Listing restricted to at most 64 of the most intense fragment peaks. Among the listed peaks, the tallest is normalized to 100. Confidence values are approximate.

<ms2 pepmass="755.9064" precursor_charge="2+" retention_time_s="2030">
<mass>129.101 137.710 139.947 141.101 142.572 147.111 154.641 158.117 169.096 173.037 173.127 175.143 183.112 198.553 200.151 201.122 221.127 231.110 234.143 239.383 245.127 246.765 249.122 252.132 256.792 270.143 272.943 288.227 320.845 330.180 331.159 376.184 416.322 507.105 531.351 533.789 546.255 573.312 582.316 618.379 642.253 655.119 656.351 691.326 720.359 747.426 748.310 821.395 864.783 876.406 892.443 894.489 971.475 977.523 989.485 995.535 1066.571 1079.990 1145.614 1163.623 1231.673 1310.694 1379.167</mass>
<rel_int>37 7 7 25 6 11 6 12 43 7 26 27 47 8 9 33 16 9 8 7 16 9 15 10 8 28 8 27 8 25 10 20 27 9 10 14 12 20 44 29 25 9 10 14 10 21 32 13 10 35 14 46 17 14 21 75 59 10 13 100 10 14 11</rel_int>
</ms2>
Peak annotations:
175.143,y(1)+
288.227,y(2)+
416.322,y(3)+
531.351,y(4)+
618.379,y(5)+
747.426,y(6)+
894.489,y(7)+
995.535,y(8)+
1066.571,y(9)+
533.789,y(9)++
1163.623,y(10)+
582.316,y(10)++
1310.694,y(11)+
201.122,b(2)+
158.117,y(1)-NH3+
977.523,y(8)-H2O+
1145.614,y(10)-H2O+
573.312,y(10)-H2O++
183.112,b(2)-H2O+
330.180,b(3)-H2O+
173.127,a(2)+
141.101,internal-PA-CO
169.096,internal-PA
221.127,internal-TF-CO
231.110,internal-TF-H2O
245.127,internal-FP
249.122,internal-TF
252.132,internal-PAT-H2O
270.143,internal-PAT
331.159,internal-SDK
546.255,internal-PATFE
Rank 1: VTFPATFESDKIK[+28.0313] (65%); or VTFPATFESDK[+28.0313]IK (15%)

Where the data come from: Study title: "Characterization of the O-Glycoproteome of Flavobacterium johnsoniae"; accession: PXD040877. The biological source of the sample is Flavobacterium johnsoniae UW101. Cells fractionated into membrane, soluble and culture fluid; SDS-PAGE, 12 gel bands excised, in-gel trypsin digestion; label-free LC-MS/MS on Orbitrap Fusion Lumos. The sample: strain: UW101; material: soluble fraction; extract: SDS-PAGE gel bands, trypsin digest. Protein digestion was performed with trypsin. Tandem mass spectra were obtained on Orbitrap Fusion Lumos.